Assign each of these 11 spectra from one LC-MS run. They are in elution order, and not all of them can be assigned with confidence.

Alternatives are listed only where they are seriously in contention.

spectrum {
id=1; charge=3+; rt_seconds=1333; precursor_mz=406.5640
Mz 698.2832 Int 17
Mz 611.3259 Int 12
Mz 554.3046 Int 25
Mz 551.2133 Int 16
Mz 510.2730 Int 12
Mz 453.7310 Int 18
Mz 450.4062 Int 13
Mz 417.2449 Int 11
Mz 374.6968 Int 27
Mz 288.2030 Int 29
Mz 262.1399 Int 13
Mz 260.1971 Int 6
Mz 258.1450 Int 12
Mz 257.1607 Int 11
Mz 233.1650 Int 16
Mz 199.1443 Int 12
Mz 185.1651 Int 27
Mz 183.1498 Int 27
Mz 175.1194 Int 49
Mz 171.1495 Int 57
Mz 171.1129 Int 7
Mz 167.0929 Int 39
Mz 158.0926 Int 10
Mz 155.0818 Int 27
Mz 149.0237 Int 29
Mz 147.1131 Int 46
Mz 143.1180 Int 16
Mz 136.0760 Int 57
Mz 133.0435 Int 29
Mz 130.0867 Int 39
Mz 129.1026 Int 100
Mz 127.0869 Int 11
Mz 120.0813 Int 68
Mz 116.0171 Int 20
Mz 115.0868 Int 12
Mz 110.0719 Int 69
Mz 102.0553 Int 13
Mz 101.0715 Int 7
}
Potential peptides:
1. VVLGTH(cam)HELR, about even, 55%
2. VVLGTHH(cam)ELR, less likely, 20%
The site of the modification is ambiguous.
Fragment matches (best match):
* 110.07 = imm(H)
* 171.15 = a2
* 175.12 = y1
* 288.20 = y2
* 374.70 = y5^2
* 554.30 = y4
* 453.73 = y7^2
* 102.06 = imm(E)
* 510.27 = y8^2
* 199.14 = b2
* 417.24 = y3
* 158.09 = y1-NH3

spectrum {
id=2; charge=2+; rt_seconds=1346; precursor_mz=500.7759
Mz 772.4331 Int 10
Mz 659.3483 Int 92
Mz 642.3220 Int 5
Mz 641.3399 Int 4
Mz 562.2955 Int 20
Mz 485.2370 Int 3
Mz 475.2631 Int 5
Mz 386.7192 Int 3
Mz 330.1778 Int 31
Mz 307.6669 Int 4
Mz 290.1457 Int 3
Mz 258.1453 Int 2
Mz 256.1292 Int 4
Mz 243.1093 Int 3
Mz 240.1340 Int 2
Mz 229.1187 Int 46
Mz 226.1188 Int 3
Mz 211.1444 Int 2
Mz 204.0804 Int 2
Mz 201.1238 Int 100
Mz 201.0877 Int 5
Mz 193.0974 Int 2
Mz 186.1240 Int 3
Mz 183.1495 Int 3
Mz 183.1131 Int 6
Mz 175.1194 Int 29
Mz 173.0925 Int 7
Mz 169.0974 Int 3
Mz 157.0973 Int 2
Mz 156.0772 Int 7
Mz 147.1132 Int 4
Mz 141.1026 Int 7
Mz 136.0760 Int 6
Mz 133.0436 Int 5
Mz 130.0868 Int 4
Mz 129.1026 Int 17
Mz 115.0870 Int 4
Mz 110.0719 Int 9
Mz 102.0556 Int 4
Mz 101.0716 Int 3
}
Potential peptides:
1. DLLPSK(cam)DR, more likely than not, 70%
Fragment matches:
* 201.12 = a2
* 659.35 = y5
* 229.12 = b2
* 330.18 = y5^2
* 175.12 = y1
* 562.30 = y4
* 772.43 = y6
* 642.32 = y5-NH3
* 475.26 = y3
* 641.34 = y5-H2O
* 386.72 = y6^2
* 485.24 = int PSK(cam)D
* 183.15 = int LP-CO
* 290.15 = y2
* 211.14 = int LP

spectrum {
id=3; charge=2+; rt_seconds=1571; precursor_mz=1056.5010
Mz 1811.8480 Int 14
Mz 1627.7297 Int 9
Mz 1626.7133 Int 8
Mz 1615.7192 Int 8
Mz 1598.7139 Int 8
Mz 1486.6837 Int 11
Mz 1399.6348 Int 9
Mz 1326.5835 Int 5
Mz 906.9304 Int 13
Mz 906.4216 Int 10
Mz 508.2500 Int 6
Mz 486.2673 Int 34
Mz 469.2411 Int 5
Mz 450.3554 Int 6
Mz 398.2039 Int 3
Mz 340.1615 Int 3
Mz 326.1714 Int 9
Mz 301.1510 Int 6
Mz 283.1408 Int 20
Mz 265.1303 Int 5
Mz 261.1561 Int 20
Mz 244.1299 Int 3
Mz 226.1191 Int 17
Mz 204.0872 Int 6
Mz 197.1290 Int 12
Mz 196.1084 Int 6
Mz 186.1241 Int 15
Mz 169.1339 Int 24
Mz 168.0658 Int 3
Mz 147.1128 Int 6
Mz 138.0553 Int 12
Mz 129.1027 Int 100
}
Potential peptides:
1. DGKPVESGFTTEEVQPQNK + a sodium ion in place of a proton (+21.982 Da) (site open), about even, 40%
Fragment matches:
* 129.10 = y1-H2O
* 486.27 = y4
* 261.16 = y2
* 283.14 = b3-H2O
* 1811.85 = y16
* 906.93 = y16^2 iso1
* 1486.68 = y13
* 906.42 = y16^2
* 1627.73 = b15 iso1
* 1399.63 = y12
* 326.17 = int PVE
* 1615.72 = y14
* 1626.71 = b15
* 147.11 = y1
* 301.15 = b3
* 469.24 = y4-NH3
* 244.13 = y2-NH3
* 398.20 = b4
* 340.16 = int PQN

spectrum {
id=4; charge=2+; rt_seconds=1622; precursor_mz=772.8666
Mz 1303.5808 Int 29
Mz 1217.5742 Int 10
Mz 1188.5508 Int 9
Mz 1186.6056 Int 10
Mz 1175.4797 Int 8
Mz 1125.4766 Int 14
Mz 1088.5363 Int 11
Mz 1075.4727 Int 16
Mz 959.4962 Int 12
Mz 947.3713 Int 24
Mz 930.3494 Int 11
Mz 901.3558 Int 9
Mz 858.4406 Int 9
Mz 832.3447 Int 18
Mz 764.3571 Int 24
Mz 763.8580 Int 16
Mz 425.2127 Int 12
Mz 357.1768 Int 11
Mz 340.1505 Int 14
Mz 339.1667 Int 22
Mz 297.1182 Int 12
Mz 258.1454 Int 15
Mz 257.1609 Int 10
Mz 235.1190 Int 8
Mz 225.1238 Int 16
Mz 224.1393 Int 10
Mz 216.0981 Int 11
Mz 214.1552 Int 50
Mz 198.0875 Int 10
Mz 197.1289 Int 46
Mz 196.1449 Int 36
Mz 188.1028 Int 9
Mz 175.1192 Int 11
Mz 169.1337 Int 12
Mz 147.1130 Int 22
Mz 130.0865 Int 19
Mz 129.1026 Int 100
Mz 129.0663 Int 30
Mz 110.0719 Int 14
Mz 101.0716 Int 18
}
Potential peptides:
1. QIDLKDYEDQQK with a sodium ion in place of a proton (+21.982 Da) (unlocalised), highly likely, 90%
Fragment matches:
* 129.10 = y1-H2O
* 214.16 = a2
* 1303.58 = y10
* 947.37 = y7
* 764.36 = prec-NH3^2
* 147.11 = y1
* 339.17 = b3-H2O
* 130.09 = y1-NH3
* 101.07 = a1
* 832.34 = y6
* 763.86 = prec-H2O^2
* 225.12 = b2-NH3
* 1075.47 = y8
* 258.15 = y2-NH3
* 340.15 = b3-NH3
* 1125.48 = b9-NH3
* 930.35 = y7-NH3
* 357.18 = b3
* 257.16 = y2-H2O
* 224.14 = b2-H2O
* 858.44 = b7-H2O
* 1188.55 = y9

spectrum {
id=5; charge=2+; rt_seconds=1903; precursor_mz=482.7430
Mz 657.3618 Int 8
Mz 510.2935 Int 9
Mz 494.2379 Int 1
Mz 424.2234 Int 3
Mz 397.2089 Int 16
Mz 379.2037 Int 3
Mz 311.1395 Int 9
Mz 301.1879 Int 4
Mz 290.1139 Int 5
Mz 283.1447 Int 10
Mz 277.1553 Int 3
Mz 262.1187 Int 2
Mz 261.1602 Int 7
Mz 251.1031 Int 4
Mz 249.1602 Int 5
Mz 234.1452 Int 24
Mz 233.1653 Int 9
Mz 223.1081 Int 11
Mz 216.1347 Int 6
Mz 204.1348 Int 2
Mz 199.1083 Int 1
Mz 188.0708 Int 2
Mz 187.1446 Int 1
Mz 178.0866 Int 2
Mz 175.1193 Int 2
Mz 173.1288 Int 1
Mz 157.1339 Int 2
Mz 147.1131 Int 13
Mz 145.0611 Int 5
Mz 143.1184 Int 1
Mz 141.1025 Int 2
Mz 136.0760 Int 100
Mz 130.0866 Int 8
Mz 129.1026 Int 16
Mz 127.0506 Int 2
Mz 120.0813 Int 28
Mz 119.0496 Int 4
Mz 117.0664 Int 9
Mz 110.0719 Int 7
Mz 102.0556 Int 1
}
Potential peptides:
1. GSYFLYSK, highly likely, 90%
2. GSYFIYSK, less likely, 10%
Leucine and isoleucine cannot be told apart here.
Mods: none
Mass error: +1.3 ppm
Fragment matches (best match):
* 136.08 = imm(Y)
* 120.08 = imm(F)
* 234.15 = y2
* 397.21 = y3
* 129.10 = y1-H2O
* 147.11 = y1
* 223.11 = int SY-CO
* 283.14 = int YF-CO
* 233.17 = int FL-CO
* 311.14 = int YF
* 117.07 = a2
* 510.29 = y4
* 130.09 = y1-NH3
* 657.36 = y5
* 261.16 = int FL
* 216.13 = y2-H2O
* 145.06 = b2
* 249.16 = int LY-CO
* 290.11 = b3-H2O
* 251.10 = int SY
* 424.22 = int YFL
* 277.16 = int LY
* 127.05 = b2-H2O

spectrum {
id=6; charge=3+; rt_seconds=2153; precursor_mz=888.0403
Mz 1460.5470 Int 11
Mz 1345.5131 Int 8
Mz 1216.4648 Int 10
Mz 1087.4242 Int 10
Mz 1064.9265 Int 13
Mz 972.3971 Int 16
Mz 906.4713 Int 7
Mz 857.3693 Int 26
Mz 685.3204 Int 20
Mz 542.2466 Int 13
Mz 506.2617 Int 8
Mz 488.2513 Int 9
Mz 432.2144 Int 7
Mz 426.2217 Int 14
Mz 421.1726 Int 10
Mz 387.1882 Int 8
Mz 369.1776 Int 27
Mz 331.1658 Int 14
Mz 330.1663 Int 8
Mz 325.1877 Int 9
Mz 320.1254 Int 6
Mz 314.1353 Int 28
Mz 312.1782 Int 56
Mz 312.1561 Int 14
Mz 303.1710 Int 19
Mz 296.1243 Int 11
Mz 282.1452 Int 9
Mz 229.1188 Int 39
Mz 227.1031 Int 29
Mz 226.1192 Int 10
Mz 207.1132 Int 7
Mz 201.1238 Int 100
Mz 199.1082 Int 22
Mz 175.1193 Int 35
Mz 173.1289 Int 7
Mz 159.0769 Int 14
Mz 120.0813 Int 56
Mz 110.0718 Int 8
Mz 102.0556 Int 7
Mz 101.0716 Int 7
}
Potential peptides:
1. DLTGFPESLNQN(deam)EEDDGDC(cam)VNHR, more likely than not, 75%
2. DLTGFPESLN(deam)QNEEDDGDC(cam)VNHR, less likely, 15%
3. DLTGFPESLNQ(deam)NEEDDGDC(cam)VNHR, less likely, 5%
The site of the modification is ambiguous.
Protein: Alpha-2-macroglobulin (A2M, F6RI47)
Protein positions: 626-648
Taxon: Equus caballus
Fragment matches (best match):
* 201.12 = a2
* 120.08 = imm(F)
* 312.18 = y2
* 229.12 = b2
* 175.12 = y1
* 227.10 = int PE
* 314.14 = int PES
* 369.18 = b4-H2O
* 857.37 = y7
* 199.11 = int PE-CO
* 685.32 = y5
* 972.40 = y8
* 312.16 = b3-H2O
* 426.22 = y3
* 159.08 = int TG
* 1064.93 = y18^2
* 296.12 = int PES-H2O
* 1460.55 = y12
* 1087.42 = y9
* 1216.46 = y10
* 110.07 = imm(H)
* 330.17 = b3
* 1345.51 = y11
* 387.19 = b4
* 101.07 = imm(Q)
* 102.06 = imm(E)

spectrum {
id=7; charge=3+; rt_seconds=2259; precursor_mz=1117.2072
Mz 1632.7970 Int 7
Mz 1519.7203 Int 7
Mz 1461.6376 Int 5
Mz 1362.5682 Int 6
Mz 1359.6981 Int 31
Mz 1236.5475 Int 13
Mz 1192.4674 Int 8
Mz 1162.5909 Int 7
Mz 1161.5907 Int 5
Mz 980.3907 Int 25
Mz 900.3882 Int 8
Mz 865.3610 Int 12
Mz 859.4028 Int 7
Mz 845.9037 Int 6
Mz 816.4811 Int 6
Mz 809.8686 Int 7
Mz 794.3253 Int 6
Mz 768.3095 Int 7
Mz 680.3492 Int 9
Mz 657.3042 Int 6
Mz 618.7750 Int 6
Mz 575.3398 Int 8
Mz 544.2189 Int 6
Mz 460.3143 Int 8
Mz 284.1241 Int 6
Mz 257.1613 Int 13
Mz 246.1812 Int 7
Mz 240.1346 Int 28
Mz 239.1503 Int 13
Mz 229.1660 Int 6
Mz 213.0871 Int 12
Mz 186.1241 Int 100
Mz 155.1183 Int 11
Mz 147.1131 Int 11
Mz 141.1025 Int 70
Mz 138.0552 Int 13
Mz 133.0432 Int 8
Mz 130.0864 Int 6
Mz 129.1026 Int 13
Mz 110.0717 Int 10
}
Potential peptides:
1. (cam)-KAPDAGGC(cam)VHADPDLGVLC(cam)PTGC(cam)QLQDTLVK, less likely, 35%
Fragment matches:
* 186.12 = b1
* 1359.70 = y12
* 240.13 = b2-NH3
* 129.10 = y1-H2O
* 1236.55 = b12
* 239.15 = b2-H2O
* 257.16 = b2
* 213.09 = int PD
* 147.11 = y1
* 110.07 = imm(H)
* 680.35 = y12^2
* 460.31 = y4
* 133.04 = imm(C(cam))
* 575.34 = y5
* 1162.59 = y10 iso1
* 1519.72 = y13
* 859.40 = b17^2
* 1632.80 = y14
* 809.87 = b16^2
* 246.18 = y2
* 816.48 = y7
* 618.78 = b12^2
* 284.12 = int APD
* 544.22 = int PTGC(cam)Q
* 229.17 = a2
* 657.30 = int PTGC(cam)QL
* 130.09 = y1-NH3
* 1161.59 = y10

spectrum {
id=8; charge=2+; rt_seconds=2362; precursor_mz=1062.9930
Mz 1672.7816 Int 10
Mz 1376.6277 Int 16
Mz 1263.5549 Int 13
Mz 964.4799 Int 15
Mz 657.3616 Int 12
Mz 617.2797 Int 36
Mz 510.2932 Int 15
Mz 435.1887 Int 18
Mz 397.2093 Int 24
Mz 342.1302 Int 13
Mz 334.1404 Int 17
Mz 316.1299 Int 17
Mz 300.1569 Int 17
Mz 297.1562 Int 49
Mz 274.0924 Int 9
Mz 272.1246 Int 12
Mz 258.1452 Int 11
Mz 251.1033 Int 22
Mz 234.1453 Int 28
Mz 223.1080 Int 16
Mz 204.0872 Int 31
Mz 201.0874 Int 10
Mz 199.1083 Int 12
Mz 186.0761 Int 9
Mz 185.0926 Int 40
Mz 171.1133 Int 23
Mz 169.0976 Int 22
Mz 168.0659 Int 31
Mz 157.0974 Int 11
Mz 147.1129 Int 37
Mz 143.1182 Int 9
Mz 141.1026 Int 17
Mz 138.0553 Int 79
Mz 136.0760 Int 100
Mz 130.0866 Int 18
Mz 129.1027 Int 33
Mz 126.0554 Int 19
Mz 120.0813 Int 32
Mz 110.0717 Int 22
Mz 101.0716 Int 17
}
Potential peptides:
1. YSTTPAQLD(-h2o)SDGSYFLYSK, less likely, 35%
2. YSTTPAQLDSD(-h2o)GSYFLYSK, less likely, 30%
3. YSTTPAQLDS(-h2o)DGSYFLYSK, less likely, 20%
The site of the modification is ambiguous.
Fragment matches (best match):
* 136.08 = imm(Y)
* 297.16 = int PAQ
* 147.11 = y1
* 129.10 = y1-H2O
* 120.08 = imm(F)
* 234.15 = y2
* 397.21 = y3
* 171.11 = int TP-CO
* 169.10 = int PA
* 251.10 = b2
* 435.19 = b4-H2O
* 130.09 = y1-NH3
* 300.16 = int TTP
* 101.07 = imm(Q)
* 141.10 = int PA-CO
* 334.14 = b3-H2O
* 1376.63 = y12
* 223.11 = a2
* 510.29 = y4
* 964.48 = y8
* 1263.55 = y11
* 657.36 = y5
* 199.11 = int TP
* 1672.78 = y15

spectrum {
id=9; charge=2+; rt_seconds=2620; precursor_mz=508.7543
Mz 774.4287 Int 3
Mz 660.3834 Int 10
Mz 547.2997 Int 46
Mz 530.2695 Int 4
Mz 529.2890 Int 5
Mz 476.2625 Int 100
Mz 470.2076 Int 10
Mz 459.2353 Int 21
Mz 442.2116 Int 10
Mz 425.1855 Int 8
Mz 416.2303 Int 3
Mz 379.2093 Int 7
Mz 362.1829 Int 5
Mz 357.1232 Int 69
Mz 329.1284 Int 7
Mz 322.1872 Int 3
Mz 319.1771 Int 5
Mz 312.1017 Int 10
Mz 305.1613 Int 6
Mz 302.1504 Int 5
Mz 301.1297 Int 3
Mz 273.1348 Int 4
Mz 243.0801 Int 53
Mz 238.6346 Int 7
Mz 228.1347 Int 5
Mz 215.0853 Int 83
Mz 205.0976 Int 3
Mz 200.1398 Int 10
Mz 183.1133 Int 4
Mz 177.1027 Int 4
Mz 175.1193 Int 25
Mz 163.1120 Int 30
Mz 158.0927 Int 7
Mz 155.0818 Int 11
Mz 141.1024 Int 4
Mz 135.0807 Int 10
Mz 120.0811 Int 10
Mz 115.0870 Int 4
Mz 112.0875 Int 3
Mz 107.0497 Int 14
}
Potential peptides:
1. C(pyrocam)VNLAPGFR, more likely than not, 75%
Fragment matches:
* 476.26 = y4
* 215.09 = a2
* 357.12 = b3
* 243.08 = b2
* 547.30 = y5
* 175.12 = y1
* 459.24 = y4-NH3
* 155.08 = int PG
* 660.38 = y6
* 120.08 = imm(F)
* 200.14 = int NL-CO
* 470.21 = b4
* 442.21 = a4
* 158.09 = y1-NH3
* 379.21 = y3
* 238.63 = y4^2
* 329.13 = a3
* 305.16 = y2-NH3
* 302.15 = int PGF
* 228.13 = int NL
* 362.18 = y3-NH3
* 530.27 = y5-NH3
* 177.10 = int GF-CO
* 112.09 = imm(R-NH3)
* 774.43 = y7
* 322.19 = y2
* 205.10 = int GF

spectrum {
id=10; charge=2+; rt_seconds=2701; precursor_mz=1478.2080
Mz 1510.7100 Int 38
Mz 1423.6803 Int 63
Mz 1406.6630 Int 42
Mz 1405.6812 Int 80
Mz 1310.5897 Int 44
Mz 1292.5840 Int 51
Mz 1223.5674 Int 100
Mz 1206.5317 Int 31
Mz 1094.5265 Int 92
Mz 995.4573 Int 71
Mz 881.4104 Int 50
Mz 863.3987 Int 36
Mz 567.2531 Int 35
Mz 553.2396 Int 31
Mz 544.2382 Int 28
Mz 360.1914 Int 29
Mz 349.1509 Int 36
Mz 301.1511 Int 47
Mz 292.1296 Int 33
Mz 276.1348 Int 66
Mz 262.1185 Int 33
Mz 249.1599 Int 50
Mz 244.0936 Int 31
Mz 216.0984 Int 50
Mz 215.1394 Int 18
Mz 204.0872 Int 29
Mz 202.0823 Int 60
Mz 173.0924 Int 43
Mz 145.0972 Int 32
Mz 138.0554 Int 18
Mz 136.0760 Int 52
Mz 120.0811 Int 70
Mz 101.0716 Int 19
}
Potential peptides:
1. NSVNELSHNVESISQSSSSNFQYITAL, highly likely, 90%
Mods: none
Mass error: +4.1 ppm
Protein: Fibrinogen beta chain (FGB, F6PH38)
Protein positions: 129-155
Taxon: Equus caballus
Fragment matches:
* 1223.57 = b11
* 1094.53 = b10
* 1405.68 = b13-H2O
* 995.46 = b9
* 120.08 = imm(F)
* 276.13 = int FQ
* 1423.68 = b13
* 202.08 = b2
* 136.08 = imm(Y)
* 1292.58 = b12-H2O
* 216.10 = int SQ
* 881.41 = b8
* 301.15 = b3
* 1310.59 = b12
* 173.09 = int TA
* 1406.66 = b13-NH3
* 1510.71 = b14
* 863.40 = b16^2
* 349.15 = int SNF
* 262.12 = int NF
* 292.13 = int QY
* 145.10 = int TA-CO
* 1206.53 = b11-NH3
* 244.09 = int NE
* 553.24 = int NFQY
* 544.24 = b5
* 101.07 = imm(Q)
* 215.14 = int IT

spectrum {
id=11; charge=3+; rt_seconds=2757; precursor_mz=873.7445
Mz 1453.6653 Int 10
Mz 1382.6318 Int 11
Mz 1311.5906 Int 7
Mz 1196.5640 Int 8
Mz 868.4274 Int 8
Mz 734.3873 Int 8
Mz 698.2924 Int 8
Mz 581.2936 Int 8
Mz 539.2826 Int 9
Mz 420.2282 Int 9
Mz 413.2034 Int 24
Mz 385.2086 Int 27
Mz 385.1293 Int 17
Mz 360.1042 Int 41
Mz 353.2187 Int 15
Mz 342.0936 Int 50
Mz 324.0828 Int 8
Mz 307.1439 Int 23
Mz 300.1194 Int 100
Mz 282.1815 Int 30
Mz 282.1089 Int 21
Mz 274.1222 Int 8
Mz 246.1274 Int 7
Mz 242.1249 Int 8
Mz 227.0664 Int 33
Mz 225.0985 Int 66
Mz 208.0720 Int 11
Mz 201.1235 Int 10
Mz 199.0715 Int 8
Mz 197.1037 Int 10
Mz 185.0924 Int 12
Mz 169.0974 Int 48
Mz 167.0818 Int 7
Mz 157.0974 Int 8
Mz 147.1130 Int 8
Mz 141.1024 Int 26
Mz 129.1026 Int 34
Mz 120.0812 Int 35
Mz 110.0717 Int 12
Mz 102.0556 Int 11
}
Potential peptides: unidentified

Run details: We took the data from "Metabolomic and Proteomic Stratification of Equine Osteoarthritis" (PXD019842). The sample comes from Equus caballus. Synovial fluid from horses with varying osteoarthritis severity was analysed by label-free proteomics, both native and after ProteoMiner depletion. The study aims to find protein markers that stratify osteoarthritis severity. Conditions of this sample: material: synovial fluid; extract: native (no depletion). Digestion was done with trypsin. Tandem mass spectra were obtained on Q Exactive.